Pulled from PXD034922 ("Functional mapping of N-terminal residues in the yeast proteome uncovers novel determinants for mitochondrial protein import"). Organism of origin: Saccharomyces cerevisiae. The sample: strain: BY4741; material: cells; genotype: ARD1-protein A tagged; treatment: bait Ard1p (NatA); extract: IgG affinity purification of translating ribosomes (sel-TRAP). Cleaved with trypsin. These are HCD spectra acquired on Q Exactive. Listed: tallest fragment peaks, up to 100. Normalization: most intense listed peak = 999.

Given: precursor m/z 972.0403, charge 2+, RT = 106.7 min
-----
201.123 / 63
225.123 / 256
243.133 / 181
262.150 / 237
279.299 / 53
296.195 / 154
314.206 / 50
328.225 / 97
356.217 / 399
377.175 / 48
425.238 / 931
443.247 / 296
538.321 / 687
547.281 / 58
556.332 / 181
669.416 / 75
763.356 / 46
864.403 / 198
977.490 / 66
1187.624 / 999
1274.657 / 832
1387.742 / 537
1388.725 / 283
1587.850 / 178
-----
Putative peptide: [+42.0106]-SLISILSPLITSEGLDSR - very strong
Chemical formula: C85H147N21O30
Theoretical neutral mass: 1942.0623 Da
Precursor mass error: +1.9 ppm
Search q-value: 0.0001
Organism: Saccharomyces cerevisiae
Neutral mass: 1942.066 Da
Identified fragments: 262.150: y2 | 377.175: y3 | 547.281: y5 | 763.356: y7 | 864.403: y8 | 977.490: y9 | 1187.624: y11 | 1274.657: y12 | 1387.742: y13 | 1587.850: y15 | 243.133: b2 | 356.217: b3 | 443.247: b4 | 556.332: b5 | 669.416: b6 | 225.123: b2-H2O | 425.238: b4-H2O | 538.321: b5-H2O | 328.225: a3 | 201.123: internal IS | 296.195: internal LIS-H2O | 314.206: internal LIS